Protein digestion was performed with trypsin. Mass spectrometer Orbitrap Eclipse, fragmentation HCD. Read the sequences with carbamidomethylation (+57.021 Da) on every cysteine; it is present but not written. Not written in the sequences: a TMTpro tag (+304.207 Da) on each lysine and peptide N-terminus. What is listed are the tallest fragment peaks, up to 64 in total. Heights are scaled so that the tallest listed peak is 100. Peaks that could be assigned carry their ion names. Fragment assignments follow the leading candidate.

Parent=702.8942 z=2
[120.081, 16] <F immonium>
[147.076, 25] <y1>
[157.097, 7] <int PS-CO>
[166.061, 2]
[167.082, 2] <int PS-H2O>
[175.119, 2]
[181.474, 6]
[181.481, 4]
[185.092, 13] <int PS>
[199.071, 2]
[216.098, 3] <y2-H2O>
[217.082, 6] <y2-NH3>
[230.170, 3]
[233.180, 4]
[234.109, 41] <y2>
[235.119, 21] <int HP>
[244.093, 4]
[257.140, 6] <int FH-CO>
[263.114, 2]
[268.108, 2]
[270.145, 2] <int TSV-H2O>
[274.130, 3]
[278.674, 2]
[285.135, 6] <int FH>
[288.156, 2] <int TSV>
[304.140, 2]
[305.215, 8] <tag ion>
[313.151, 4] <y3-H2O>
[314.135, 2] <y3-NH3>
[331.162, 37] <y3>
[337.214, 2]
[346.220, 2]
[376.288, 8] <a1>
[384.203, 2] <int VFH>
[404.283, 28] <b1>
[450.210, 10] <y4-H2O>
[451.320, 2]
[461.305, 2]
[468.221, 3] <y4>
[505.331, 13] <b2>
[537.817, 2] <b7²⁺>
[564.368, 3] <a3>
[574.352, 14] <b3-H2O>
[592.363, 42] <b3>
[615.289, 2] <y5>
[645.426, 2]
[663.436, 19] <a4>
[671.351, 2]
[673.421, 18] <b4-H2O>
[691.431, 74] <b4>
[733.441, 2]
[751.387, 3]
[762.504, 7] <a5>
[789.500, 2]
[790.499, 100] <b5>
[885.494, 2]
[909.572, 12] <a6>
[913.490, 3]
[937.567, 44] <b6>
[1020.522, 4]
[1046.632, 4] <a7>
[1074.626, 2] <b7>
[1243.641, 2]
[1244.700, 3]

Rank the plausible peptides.
VTSVVFHPSQ
P(correct): 99%

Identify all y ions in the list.
y1, y2, y3, y4 and y5.

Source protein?
Pre-mRNA-processing factor 19 (PRPF19, Q9UMS4, Homo sapiens), residues 267 to 276 (other genes whose proteins hold it: 1).

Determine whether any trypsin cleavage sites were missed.
Count: 0.

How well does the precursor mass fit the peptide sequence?
The theoretical m/z is 702.8940, which gives an error of +0.4 ppm.